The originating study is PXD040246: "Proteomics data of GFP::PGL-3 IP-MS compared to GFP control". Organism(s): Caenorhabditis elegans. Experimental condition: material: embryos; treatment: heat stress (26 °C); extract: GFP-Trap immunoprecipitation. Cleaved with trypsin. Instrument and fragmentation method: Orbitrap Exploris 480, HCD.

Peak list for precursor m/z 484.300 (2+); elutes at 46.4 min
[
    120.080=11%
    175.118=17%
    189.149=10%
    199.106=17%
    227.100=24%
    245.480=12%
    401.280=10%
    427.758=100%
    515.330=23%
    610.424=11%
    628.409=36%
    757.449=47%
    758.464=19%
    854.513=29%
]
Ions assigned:
y1: 175.118
y3: 401.280
y4: 515.330
y5: 628.409
y6: 757.449
y7: 854.513
y7 2+: 427.758
int(PE-CO): 199.106
int(PE): 227.100
Best hit: LPEINLIR (confidence 0.99)
Modified residues: none | Calculated monoisotopic mass: 966.5862 Da | Share of listed intensity explained: 83% | Bond coverage: 6 of 7 | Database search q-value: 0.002 | Source protein: Sister chromatid cohesion protein DCC1 (dscc-1, O44992) | Residues: 315-322 | Organism: Caenorhabditis elegans